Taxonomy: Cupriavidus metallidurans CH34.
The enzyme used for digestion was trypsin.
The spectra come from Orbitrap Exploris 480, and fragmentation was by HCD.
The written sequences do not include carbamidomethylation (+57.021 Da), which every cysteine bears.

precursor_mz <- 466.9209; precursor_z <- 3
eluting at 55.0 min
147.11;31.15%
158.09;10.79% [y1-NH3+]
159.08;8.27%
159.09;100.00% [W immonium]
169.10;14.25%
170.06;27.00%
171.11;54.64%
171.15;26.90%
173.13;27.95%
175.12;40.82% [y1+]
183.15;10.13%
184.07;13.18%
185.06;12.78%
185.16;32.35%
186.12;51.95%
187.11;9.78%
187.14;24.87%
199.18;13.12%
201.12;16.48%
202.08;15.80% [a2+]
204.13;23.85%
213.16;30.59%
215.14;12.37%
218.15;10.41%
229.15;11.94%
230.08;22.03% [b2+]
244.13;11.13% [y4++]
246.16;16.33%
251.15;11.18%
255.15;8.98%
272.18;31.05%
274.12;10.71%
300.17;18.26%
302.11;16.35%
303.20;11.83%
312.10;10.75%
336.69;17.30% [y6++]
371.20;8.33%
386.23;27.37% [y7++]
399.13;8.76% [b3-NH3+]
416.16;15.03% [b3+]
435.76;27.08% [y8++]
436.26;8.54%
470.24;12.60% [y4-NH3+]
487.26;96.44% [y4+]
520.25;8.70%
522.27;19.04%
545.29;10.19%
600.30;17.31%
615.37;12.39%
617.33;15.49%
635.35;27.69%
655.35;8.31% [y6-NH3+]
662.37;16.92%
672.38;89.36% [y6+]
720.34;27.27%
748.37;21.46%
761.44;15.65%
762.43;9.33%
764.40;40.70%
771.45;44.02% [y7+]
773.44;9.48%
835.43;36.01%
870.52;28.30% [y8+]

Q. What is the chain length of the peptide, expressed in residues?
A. It contains 12 residues.

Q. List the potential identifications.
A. NDWIVVGKPQSR 99%